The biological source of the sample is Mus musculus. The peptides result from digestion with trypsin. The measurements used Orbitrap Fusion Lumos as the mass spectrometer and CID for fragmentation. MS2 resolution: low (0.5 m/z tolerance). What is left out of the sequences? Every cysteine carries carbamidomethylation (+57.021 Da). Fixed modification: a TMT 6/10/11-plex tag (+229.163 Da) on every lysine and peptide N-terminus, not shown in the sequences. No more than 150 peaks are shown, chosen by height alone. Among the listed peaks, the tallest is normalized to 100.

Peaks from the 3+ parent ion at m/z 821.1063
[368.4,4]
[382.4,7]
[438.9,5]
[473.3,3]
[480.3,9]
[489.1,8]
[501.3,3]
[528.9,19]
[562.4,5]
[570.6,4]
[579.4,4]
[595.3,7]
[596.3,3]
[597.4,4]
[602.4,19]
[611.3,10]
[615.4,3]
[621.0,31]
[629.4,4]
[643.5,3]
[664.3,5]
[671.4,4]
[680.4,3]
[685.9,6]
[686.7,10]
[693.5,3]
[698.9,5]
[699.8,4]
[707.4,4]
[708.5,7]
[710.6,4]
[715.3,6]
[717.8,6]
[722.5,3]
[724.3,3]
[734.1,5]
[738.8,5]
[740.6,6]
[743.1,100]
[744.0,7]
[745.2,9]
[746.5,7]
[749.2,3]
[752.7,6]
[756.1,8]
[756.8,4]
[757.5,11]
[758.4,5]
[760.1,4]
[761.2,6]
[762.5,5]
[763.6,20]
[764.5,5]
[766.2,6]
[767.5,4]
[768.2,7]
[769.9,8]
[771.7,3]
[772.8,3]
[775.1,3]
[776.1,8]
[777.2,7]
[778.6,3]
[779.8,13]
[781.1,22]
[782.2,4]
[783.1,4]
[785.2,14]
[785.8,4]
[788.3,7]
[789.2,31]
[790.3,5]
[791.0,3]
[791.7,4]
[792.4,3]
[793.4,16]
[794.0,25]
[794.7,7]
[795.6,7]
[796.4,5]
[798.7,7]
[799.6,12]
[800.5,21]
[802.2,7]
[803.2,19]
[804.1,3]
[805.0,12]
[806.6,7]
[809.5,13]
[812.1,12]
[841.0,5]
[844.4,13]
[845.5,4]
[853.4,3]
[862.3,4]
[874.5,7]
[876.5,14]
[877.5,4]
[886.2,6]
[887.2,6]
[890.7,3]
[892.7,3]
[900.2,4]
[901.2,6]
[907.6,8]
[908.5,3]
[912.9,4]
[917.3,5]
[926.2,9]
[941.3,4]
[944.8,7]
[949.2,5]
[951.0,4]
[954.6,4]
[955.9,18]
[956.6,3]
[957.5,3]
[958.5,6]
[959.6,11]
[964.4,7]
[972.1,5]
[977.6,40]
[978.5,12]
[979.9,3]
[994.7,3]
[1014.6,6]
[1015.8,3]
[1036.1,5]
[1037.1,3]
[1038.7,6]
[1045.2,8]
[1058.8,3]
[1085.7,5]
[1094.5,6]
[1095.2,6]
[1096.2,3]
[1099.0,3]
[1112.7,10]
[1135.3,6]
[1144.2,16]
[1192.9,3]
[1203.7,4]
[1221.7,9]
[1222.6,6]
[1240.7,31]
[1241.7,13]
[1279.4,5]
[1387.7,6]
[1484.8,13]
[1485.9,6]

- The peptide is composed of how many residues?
  20 residues long.

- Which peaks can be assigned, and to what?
  501.3 y4
611.3 b9^2 or y5-H2O
621.0 y11^2
629.4 y5
664.3 b4
743.1 y13^2
757.5 y6
758.4 y6 M+1
763.6 b5
764.5 b5 M+1
793.4 y14^2
800.5 b13-H2O^2
809.5 b13^2
844.4 y7
845.5 y7 M+1
876.5 b6
877.5 b6 M+1
926.2 y17-H2O^2
959.6 b7-H2O
977.6 b7
978.5 b7 M+1
1014.6 y9
1015.8 y9 M+1
1144.2 b19^2
1221.7 b9
1222.6 b9 M+1
1240.7 y11
1241.7 y11 M+1
1387.7 y12
1484.8 y13
1485.9 y13 M+1

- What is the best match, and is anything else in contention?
  HPEAVLTPM[+15.9949]PEGLSQQQVVR - 0.99

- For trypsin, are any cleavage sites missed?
  Missed cleavages: none.